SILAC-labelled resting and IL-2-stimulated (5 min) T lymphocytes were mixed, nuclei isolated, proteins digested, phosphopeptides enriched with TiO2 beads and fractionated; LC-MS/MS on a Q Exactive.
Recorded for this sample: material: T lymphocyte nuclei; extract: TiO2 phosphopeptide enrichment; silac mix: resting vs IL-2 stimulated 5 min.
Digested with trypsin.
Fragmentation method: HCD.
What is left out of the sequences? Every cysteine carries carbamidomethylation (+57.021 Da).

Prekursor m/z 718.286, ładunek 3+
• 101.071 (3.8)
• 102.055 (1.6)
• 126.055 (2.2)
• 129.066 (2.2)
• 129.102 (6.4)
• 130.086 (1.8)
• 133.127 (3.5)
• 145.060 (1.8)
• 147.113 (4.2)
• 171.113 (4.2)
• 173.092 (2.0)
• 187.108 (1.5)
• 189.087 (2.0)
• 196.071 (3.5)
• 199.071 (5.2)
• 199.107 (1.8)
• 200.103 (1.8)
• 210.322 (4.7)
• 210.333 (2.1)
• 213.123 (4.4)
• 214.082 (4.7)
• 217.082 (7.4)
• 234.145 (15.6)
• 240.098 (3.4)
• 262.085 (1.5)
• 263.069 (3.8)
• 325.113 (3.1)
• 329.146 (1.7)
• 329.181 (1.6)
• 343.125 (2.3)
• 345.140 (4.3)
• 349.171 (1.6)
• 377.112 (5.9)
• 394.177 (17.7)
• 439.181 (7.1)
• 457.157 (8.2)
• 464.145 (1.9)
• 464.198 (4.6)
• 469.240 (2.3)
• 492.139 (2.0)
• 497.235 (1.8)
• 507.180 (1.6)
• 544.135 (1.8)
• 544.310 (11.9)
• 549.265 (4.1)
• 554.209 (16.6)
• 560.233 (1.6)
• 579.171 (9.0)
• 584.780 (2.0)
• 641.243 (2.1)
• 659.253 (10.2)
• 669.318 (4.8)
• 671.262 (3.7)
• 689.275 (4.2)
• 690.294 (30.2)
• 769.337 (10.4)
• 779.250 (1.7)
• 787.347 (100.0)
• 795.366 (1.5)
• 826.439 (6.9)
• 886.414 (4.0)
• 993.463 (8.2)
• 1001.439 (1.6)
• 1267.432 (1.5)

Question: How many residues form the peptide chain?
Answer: 20 residues.

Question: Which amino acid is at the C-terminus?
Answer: The residue is lysine (K).

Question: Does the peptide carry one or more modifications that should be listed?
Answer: Yes, this peptide has oxidation on M11.

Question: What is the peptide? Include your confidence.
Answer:
#1 GSSEQAESDNM[Oxidation]DVPPEDDSK, confident

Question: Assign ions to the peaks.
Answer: 787.347 [y7] | 690.294 [y6] | 394.177 [y7²⁺] | 554.209 [internal-PPEDD] | 234.145 [y2] | 769.337 [y7-H2O] | 457.157 [internal-PEDD] | 217.082 [internal-SE] | 439.181 [internal-PPED] | 129.102 [y1-H2O] | 377.112 [internal-DNM[Oxidation]] | 199.071 [internal-SE-H2O] | 214.082 [b3-H2O] | 464.198 [y4] | 345.140 [internal-SEQ] | 689.275 [b7] | 147.113 [y1] | 886.414 [y8] | 263.069 [internal-M[Oxidation]D] | 101.071 [Q immonium] | 671.262 [b7-H2O] | 343.125 [b4-H2O] | 641.243 [internal-PPEDDS] | 189.087 [internal-SE-CO] | 492.139 [internal-DNM[Oxidation]D] | 464.145 [internal-SDNM[Oxidation]] | 145.060 [b2] | 200.103 [internal-QA] | 130.086 [y1-NH3] | 329.146 [internal-EQA] | 1001.439 [y9] | 349.171 [y3] | 102.055 [E immonium] | 560.233 [b6] | 1267.432 [b12] | 262.085 [internal-NM[Oxidation]]

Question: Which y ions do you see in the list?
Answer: y1, y2, y3, y4, y6, y7, y8 and y9.

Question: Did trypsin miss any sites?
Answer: Missed sites: 0.